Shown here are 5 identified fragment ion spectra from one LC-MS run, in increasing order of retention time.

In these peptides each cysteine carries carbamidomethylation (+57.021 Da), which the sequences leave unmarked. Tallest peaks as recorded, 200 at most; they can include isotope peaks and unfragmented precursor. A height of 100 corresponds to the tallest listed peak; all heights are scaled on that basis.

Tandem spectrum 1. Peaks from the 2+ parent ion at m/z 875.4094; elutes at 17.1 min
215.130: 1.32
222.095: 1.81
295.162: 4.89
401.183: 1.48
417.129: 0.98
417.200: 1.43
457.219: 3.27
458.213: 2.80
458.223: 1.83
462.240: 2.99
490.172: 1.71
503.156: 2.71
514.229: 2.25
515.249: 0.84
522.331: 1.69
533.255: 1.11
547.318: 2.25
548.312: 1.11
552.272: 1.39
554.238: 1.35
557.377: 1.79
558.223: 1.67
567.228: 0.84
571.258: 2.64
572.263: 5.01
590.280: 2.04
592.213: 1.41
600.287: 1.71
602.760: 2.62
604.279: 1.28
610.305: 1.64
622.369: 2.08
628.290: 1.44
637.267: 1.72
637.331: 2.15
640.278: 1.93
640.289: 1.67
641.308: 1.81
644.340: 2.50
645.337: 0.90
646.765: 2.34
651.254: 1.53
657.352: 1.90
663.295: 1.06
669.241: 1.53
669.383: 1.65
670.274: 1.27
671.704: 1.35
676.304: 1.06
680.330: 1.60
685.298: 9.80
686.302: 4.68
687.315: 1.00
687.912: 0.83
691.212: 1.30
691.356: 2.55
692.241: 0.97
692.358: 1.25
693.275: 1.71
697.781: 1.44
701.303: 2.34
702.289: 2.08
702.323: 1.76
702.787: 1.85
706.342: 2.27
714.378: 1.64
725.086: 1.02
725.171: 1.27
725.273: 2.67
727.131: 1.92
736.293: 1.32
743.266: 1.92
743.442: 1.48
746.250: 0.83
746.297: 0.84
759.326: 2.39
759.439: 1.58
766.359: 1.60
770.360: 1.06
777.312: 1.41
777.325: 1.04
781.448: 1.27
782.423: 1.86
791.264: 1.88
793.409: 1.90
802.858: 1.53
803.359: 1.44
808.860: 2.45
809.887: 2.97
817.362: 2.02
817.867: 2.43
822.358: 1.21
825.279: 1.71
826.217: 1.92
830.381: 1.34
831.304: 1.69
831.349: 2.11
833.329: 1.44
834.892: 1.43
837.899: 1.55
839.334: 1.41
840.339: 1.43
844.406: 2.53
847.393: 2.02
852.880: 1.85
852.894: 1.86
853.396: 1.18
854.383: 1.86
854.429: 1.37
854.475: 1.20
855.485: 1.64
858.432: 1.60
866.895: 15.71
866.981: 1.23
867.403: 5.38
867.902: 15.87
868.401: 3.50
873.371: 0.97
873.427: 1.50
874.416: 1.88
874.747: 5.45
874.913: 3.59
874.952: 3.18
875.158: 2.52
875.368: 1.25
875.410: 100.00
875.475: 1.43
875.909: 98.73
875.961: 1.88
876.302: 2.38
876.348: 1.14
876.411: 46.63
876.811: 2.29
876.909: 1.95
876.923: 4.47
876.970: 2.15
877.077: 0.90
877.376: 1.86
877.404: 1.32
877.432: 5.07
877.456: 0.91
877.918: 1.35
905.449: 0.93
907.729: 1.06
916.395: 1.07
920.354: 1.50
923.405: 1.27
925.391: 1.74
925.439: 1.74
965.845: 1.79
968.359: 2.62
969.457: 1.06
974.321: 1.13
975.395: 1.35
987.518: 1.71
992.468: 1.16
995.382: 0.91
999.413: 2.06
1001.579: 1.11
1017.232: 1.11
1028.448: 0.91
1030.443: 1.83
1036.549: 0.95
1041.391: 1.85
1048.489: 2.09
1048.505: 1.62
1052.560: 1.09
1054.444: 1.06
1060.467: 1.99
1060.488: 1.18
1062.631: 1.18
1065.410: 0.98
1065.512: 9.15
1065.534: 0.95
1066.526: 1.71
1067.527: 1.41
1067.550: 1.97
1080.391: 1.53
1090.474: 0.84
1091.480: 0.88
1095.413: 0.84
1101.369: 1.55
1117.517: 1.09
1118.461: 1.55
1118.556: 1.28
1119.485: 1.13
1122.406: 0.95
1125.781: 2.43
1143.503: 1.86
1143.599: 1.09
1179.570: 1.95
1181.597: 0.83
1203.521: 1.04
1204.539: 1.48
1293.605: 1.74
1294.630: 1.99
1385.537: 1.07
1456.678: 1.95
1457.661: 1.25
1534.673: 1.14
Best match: GHVYNNPNYGSSELAK
Chance of being right: 0.90
Alternatives: none
Modified residues: none
Elemental formula: C76H112N22O26
Cleavages seen: 7 of 15
Protein match: Arylacetamide deacetylase (AADAC, P22760)
Observed mass: 1748.804 Da
Fragment ions: 457.219 (b4) | 458.223 (b4 M+1) | 533.255 (y10^2+) | 547.318 (y5) | 554.238 (b5-17) | 571.258 (b5) | 590.280 (y11^2+) | 637.267 (b12-17^2+) | 685.298 (b6) | 686.302 (b6 M+1) | 691.356 (y7) | 692.358 (y7 M+1) | 701.303 (b13-18^2+) | 837.899 (y15-18^2+) | 854.429 (y8) | 866.895 (precursor-17^2+) | 867.403 (precursor-17^2+ M+1) | 875.410 (precursor^2+) | 875.909 (precursor^2+ M+1) | 1048.489 (y10-17) | 1065.512 (y10) | 1179.570 (y11) | 1203.521 (b11) | 1293.605 (y12) | 1456.678 (y13)

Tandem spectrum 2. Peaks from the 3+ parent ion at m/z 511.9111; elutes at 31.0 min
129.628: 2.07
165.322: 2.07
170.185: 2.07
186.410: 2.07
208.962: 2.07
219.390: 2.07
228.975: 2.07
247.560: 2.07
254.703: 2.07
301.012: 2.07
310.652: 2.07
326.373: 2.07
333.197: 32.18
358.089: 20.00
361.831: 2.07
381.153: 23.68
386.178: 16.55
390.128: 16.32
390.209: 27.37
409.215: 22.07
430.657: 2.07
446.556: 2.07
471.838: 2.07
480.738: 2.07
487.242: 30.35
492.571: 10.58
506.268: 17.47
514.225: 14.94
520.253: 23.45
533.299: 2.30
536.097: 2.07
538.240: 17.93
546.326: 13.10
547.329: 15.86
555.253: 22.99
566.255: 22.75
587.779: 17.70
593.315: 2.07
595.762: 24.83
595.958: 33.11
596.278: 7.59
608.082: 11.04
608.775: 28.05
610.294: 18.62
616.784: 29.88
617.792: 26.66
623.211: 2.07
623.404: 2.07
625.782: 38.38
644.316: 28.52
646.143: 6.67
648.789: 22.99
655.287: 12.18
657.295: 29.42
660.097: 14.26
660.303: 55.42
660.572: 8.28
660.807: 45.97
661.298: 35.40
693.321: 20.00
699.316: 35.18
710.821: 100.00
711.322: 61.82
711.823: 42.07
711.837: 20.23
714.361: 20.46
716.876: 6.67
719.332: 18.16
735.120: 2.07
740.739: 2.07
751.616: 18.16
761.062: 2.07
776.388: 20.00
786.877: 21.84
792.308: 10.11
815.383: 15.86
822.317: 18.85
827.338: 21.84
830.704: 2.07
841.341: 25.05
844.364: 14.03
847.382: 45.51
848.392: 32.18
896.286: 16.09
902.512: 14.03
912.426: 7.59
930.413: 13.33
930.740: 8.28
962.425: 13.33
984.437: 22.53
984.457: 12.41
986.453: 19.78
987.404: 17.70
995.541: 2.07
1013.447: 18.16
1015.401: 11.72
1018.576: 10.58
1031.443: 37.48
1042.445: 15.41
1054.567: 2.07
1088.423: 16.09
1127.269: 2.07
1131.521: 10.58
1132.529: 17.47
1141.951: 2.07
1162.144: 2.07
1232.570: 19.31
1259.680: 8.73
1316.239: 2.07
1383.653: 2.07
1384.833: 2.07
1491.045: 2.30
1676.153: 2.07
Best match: ITSTFHQDVDGWK
Chance of being right: 0.99
Alternatives: none
Modified residues: none
Elemental formula: C69H100N18O22
Cleavages seen: 10 of 12
Protein match: Laminin subunit gamma-2 (LAMC2, Q13753)
Observed mass: 1532.711 Da
Fragment ions: 333.197 (y2) | 386.178 (TFH internal) | 390.209 (y3) | 566.255 (y9^2+) | 616.784 (y10^2+) | 660.303 (y11^2+) | 660.807 (y11^2+ M+1) | 710.821 (y12^2+) | 711.322 (y12^2+ M+1) | 711.823 (y12^2+ M+2) | 719.332 (y6) | 847.382 (y7) | 848.392 (y7 M+1) | 912.426 (b8-18) | 930.413 (b8) | 984.457 (y8) | 1131.521 (y9) | 1232.570 (y10)

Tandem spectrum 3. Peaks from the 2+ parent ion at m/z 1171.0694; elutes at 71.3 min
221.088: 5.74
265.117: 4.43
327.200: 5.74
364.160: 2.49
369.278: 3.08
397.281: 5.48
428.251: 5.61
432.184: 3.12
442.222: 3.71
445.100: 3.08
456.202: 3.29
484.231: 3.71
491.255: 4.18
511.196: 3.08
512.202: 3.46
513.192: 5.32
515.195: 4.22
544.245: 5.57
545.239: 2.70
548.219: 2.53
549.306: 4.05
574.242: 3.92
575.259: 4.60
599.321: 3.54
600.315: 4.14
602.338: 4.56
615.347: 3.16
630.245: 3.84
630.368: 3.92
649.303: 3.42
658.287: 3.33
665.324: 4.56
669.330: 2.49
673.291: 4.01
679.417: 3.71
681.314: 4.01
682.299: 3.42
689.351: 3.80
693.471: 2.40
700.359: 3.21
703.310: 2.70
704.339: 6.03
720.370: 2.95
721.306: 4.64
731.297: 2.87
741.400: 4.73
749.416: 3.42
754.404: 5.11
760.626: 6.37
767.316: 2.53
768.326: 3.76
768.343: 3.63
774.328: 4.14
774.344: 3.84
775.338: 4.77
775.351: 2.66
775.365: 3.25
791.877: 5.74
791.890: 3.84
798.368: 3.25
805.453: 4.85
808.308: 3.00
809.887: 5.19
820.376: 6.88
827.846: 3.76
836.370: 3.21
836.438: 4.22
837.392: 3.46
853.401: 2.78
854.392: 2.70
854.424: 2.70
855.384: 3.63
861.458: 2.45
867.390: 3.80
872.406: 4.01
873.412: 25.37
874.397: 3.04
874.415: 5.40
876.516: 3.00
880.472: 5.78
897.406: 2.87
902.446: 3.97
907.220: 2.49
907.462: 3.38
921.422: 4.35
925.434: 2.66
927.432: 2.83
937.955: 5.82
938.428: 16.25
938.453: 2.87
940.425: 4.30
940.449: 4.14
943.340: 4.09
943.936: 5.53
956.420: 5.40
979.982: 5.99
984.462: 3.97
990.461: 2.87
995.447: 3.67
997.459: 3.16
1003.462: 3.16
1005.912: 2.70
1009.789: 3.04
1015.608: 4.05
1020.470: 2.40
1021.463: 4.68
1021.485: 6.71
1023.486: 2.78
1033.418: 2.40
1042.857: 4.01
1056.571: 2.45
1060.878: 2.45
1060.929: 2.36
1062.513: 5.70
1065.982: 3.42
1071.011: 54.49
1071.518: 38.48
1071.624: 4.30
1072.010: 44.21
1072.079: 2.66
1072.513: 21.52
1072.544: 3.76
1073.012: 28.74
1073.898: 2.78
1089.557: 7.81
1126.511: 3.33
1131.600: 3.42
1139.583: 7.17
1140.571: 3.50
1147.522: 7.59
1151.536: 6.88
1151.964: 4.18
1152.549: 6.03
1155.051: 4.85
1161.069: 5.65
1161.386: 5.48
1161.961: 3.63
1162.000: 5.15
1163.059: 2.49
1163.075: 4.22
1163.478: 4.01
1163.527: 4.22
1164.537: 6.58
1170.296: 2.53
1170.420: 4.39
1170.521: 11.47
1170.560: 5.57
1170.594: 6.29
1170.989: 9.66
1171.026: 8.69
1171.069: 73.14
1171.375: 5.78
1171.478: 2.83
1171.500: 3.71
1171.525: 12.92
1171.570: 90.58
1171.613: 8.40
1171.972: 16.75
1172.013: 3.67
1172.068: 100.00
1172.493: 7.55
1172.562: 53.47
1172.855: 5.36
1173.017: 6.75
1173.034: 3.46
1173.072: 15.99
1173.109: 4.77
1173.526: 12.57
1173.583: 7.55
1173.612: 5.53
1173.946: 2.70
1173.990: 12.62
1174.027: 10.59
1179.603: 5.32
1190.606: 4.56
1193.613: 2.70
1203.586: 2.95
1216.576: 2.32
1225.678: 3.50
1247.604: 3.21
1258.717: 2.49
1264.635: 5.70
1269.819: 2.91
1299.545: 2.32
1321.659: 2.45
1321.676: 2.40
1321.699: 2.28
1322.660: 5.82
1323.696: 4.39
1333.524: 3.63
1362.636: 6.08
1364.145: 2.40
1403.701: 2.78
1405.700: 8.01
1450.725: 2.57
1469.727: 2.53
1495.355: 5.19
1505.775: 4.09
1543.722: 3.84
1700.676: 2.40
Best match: VTPGSTCAVFGLGGVGLSAVM[Oxidation]GCK
Chance of being right: 0.90
Alternatives: none
Modified residues: oxidation on M21
Elemental formula: C99H165N27O32S3
Cleavages seen: 14 of 23
Observed mass: 2340.124 Da
Fragment ions: 327.200 (LGGV internal) | 364.160 (y3) | 442.222 (b5) | 511.196 (y4) | 681.314 (y6) | 703.310 (b7) | 704.339 (y7-64) | 768.343 (y7) | 774.344 (b8) | 775.351 (b8 M+1) | 873.412 (b9) | 874.415 (b9 M+1) | 921.422 (y9-17) | 938.428 (y9) | 1020.470 (b10) | 1062.513 (y22-17^2+) | 1071.011 (y22^2+) | 1071.518 (y22^2+ M+1) | 1151.536 (y12) | 1152.549 (y12 M+1) | 1171.069 (precursor^2+) | 1190.606 (b12) | 1247.604 (b13) | 1264.635 (y13) | 1321.659 (y14) | 1403.701 (b15) | 1450.725 (y15-18)

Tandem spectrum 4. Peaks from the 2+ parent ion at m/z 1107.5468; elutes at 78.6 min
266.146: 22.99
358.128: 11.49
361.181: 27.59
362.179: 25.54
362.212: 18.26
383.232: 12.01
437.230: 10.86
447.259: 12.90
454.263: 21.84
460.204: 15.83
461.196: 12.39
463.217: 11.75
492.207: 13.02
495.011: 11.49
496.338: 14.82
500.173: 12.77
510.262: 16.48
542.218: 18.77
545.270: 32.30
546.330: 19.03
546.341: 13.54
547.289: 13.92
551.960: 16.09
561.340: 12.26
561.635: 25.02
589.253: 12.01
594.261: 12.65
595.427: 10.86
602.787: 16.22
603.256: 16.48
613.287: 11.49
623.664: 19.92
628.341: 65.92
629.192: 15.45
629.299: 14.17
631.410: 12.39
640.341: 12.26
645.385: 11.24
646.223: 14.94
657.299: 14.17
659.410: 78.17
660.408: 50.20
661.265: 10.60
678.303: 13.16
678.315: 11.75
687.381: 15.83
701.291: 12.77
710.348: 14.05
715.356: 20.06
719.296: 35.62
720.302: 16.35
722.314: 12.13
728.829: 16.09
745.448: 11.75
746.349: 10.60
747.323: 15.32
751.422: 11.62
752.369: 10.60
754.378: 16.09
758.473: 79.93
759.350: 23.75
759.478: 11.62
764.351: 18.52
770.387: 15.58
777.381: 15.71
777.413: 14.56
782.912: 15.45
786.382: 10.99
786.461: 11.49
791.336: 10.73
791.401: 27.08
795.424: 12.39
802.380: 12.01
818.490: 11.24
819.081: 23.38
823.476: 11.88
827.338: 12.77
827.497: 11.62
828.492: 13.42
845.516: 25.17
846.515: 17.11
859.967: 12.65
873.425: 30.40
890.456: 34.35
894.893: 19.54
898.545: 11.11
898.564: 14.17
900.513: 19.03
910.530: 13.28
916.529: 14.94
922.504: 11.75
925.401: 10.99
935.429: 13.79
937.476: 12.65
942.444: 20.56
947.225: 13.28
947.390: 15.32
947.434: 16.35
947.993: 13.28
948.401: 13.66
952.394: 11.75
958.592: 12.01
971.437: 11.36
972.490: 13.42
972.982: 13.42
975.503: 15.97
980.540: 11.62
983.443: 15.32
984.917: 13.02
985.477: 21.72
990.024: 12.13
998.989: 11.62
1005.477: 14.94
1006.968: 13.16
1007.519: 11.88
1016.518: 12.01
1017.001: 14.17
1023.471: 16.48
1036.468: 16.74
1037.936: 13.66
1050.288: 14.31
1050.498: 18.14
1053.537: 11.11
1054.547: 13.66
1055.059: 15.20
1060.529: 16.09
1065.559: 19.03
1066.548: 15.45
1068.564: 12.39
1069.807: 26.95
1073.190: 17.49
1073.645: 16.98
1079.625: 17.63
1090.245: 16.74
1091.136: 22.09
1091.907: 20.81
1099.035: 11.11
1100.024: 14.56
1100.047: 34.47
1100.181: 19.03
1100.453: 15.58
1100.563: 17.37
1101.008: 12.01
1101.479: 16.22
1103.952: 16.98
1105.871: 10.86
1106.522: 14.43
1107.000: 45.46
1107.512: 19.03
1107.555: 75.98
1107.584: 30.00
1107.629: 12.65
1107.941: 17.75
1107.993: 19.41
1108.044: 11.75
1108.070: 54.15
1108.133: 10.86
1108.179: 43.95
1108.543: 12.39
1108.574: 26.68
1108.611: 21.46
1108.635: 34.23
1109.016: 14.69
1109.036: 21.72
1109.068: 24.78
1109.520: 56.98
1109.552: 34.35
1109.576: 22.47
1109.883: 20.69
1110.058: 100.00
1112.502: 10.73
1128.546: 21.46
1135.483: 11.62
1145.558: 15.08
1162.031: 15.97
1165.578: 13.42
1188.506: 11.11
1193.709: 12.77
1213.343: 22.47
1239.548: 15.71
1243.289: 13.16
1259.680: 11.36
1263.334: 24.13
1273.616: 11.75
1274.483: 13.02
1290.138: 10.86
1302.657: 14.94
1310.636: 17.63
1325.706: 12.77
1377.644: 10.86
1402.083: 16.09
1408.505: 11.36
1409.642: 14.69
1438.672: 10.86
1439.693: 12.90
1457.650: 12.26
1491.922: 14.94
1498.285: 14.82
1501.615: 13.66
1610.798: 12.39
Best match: VYAIVLVSAYTSDLGDENER
Chance of being right: 0.90
Alternatives: none
Modified residues: none
Elemental formula: C97H152N24O35
Cleavages seen: 8 of 19
Protein match: Serine hydrolase RBBP9 (RBBP9, O75884)
Observed mass: 2213.079 Da
Fragment ions: 447.259 (b4) | 546.330 (b5) | 659.410 (b6) | 660.408 (b6 M+1) | 701.291 (y6-18) | 719.296 (y6) | 720.302 (y6 M+1) | 758.473 (b7) | 759.478 (b7 M+1) | 827.497 (b8-18) | 845.516 (b8) | 846.515 (b8 M+1) | 898.545 (b9-18) | 947.390 (y8) | 948.401 (y8 M+1) | 1079.625 (b10) | 1099.035 (precursor-17^2+) | 1107.555 (precursor^2+) | 1135.483 (y10)

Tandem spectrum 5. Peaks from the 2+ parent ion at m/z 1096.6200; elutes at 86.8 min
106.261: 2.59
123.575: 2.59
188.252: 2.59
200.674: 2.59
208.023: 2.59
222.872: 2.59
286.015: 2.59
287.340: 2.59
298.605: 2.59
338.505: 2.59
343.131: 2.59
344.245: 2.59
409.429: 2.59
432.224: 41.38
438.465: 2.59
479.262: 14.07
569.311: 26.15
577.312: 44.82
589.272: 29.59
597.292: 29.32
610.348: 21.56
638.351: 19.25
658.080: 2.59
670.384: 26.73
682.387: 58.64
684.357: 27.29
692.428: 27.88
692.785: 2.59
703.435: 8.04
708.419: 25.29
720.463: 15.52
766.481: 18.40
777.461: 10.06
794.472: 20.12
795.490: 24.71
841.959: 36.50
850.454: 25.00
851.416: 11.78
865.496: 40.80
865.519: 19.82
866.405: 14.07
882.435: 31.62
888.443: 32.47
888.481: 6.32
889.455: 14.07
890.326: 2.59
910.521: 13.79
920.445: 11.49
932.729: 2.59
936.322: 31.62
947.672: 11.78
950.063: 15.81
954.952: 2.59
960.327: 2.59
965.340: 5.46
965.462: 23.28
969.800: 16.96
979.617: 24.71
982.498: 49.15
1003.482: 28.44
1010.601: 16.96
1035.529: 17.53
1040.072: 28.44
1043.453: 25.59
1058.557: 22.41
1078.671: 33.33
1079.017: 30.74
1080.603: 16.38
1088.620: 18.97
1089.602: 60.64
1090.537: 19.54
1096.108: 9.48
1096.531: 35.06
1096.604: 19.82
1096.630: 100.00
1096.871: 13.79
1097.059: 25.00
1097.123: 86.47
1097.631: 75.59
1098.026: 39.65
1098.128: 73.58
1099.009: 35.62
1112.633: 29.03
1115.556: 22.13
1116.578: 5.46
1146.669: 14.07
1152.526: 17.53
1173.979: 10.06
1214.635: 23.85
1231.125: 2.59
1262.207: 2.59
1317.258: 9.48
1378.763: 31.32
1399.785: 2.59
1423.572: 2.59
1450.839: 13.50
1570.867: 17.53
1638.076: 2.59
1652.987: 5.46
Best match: LPQLSAAIALVGGISQQLQER
Chance of being right: 0.90
Alternatives: none
Modified residues: none
Elemental formula: C96H166N28O30
Cleavages seen: 9 of 20
Protein match: Tripartite motif-containing protein 3 (TRIM3, O75382)
Observed mass: 2191.225 Da
Fragment ions: 432.224 (y3) | 610.348 (b6) | 766.481 (a8) | 777.461 (b8-17) | 794.472 (b8) | 865.519 (b9) | 888.443 (y7) | 1040.072 (y20^2+) | 1058.557 (y9) | 1115.556 (y10) | 1214.635 (y11)

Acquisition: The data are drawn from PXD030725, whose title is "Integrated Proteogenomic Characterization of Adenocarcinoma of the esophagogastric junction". Organism(s): Homo sapiens. Sample conditions: material: esophagogastric junction tissue. Proteins were subjected to digestion with trypsin. Spectra were acquired on autoflex.